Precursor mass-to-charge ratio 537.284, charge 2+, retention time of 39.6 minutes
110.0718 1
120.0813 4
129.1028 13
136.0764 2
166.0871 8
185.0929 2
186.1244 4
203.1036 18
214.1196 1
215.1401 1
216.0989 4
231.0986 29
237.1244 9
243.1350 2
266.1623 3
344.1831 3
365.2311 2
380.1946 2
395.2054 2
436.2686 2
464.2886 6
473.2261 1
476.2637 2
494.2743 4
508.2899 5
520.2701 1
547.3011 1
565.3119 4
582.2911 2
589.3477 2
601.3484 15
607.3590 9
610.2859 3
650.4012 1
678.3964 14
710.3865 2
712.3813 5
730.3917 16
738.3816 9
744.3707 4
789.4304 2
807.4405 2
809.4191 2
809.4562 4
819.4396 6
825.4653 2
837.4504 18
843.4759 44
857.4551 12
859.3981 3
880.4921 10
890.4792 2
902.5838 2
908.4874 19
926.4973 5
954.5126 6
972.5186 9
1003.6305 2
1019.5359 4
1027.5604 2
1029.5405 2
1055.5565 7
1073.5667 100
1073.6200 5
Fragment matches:
1073.5667	precursor
843.4759	y7
231.0986	b2
908.4874	b8
203.1036	a2
837.4504	b7
730.3917	y6
601.3484	y5
880.4921	a8
738.3816	b6
237.1244	y2
972.5186	y8
166.0871	y1
819.4396	b7-H2O
954.5126	y8-H2O
464.2886	y4
508.2899	int IEHK
712.3813	y6-H2O
809.4562	a7
120.0813	imm F
494.2743	int EHKV
344.1831	b3
266.1623	int HK
610.2859	b5
395.2054	int EHK
710.3865	a6
825.4653	y7-H2O
890.4792	b8-H2O
243.1350	int EI
436.2686	int HKVA
582.2911	a5
365.2311	int HKV
380.1946	int IEH
110.0718	imm H
473.2261	b4
215.1401	int EI-CO
Assignment: TEIEHKVAF, 0.99
Modifications: none | Molecular formula: C49H76N12O15 | Protein's organism: Homo sapiens | Neutral mass: 1072.553 Da

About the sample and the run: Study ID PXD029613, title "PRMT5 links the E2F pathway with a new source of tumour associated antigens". The sample comes from Homo sapiens. Protease treatment was omitted before the peptides were measured. Spectra from Orbitrap Fusion Lumos.